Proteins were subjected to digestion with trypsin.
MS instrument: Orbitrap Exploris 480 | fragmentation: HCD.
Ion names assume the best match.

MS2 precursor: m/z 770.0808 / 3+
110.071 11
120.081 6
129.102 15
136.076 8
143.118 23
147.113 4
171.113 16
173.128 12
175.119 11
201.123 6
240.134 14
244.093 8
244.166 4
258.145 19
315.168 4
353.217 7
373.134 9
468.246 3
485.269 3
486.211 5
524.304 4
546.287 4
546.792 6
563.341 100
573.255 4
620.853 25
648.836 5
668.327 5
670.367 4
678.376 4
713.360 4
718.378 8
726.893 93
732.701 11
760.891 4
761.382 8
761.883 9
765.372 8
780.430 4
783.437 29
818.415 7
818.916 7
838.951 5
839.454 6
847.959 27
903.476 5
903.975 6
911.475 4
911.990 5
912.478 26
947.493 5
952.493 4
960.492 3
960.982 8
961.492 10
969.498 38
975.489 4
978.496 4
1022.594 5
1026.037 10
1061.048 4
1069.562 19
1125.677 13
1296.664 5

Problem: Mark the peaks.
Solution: a2 = 143.118; b2 = 171.113; SL-CO internal = 173.128; y1 = 175.119; SL internal = 201.123; b3-H2O = 240.134; NE internal = 244.093; b3 = 258.145; SLN internal = 315.168; b4-H2O = 353.217; NEE internal = 373.134; b5-NH3 = 468.246; b5 = 485.269; y9++ = 563.341; y10++ = 620.853; y12-NH3++ = 718.378; y12++ = 726.893; y13++ = 783.437; y14-H2O++ = 838.951; y14-H2O++ isotope = 839.454; y14++ = 847.959; y15-H2O++ = 903.476; y15-H2O++ isotope = 903.975; y15++ = 912.478; y16-H2O++ = 960.492; y16-NH3++ = 960.982; y16-NH3++ isotope = 961.492; y16++ = 969.498; y17++ = 1026.037; y18-NH3++ = 1061.048; y18++ = 1069.562; y9 = 1125.677

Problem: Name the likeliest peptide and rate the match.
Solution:
* AVSLNEEIPDDPEVKEIVRR: 99%

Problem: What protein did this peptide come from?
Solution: Metallophosphoesterase (Amuc_0922, B2UQL9), residues 276 to 295.

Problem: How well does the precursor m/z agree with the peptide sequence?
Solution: The m/z calculates to 770.0763, so the error is +5.9 ppm.